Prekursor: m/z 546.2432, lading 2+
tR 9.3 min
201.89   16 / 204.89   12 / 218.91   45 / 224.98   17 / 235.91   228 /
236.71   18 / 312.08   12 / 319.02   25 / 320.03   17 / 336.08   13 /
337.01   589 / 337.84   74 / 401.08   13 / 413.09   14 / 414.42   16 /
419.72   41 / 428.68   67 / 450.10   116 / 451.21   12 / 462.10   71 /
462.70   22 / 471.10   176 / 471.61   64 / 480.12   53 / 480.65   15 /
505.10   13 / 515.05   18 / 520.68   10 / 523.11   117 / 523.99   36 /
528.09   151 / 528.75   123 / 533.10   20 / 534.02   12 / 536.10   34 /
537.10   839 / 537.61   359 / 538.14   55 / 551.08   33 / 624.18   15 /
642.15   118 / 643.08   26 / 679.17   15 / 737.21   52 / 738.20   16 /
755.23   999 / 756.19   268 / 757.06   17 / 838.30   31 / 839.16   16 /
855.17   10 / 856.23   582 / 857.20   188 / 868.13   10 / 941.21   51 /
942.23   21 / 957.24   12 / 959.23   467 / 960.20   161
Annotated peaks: 218.91 is y(2)-NH3, 235.91 is y(2), 319.02 is y(3)-H2O, 337.01 is y(3), 428.68 is b(8)++, 450.10 is y(4), 451.21 is y(4) isotope, 471.10 is b(9)-H2O++, 480.12 is b(9)++, 523.11 is b(5)-H2O, 523.99 is b(5)-H2O isotope, 533.10 is y(5)-H2O, 537.10 is precursor-H2O++, 551.08 is y(5), 642.15 is b(6), 643.08 is b(6) isotope, 737.21 is b(7)-H2O, 755.23 is b(7), 756.19 is b(7) isotope, 838.30 is b(8)-H2O, 839.16 is b(8)-H2O isotope, 856.23 is b(8), 857.20 is b(8) isotope, 941.21 is b(9)-H2O, 959.23 is b(9), 960.20 is b(9) isotope
ID: SHSTQTLTCN
Confidence: 0.99
Monoisotopic mass: 1090.4713 Da | Intensity explained: 80% | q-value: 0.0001 | From protein: C4b-binding protein alpha chain (C4BPA, P04003) | Specificity: one end was not made by the enzyme | Residues the ladder does not order: S1-Q5

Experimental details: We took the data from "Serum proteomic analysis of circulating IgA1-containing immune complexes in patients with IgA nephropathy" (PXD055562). The material is from Homo sapiens. Cleaved with trypsin. The instrument was LTQ Orbitrap Velos. The fragment scans are low resolution (about ±0.5 m/z).